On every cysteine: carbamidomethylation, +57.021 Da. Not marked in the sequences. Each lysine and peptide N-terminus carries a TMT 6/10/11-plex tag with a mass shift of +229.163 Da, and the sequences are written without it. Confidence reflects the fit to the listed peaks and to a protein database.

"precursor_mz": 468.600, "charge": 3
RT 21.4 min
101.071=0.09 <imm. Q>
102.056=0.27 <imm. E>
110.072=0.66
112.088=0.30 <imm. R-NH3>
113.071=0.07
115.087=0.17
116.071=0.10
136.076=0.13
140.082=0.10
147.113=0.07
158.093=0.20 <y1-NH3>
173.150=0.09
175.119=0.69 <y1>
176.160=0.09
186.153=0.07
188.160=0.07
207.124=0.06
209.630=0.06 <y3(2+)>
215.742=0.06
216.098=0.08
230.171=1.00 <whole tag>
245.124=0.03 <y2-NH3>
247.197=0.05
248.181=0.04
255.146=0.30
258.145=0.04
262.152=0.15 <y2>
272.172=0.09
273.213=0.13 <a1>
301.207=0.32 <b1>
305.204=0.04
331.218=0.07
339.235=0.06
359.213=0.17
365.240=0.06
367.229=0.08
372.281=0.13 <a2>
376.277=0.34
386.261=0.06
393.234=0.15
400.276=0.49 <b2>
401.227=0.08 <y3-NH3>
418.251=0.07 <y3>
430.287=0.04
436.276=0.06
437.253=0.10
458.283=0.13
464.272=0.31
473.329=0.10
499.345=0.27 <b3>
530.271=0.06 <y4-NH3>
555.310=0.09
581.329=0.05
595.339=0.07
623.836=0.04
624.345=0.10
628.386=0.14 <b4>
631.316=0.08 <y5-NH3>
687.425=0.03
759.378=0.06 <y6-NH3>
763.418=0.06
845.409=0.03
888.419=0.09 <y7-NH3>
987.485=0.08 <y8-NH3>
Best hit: AVVEQTERSR
Reliability: 99%
Alternative assignments: none
Mods: only the fixed ones
Matched intensity: 51%
Cleavages seen: 7 of 9
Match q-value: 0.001
Observed mass: 1402.778 Da

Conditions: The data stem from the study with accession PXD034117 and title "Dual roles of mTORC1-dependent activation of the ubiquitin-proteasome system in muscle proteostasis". Derived from Mus musculus. Sample details: material: skeletal muscle. Digest: trypsin. The instrument in this experiment was Q Exactive HF.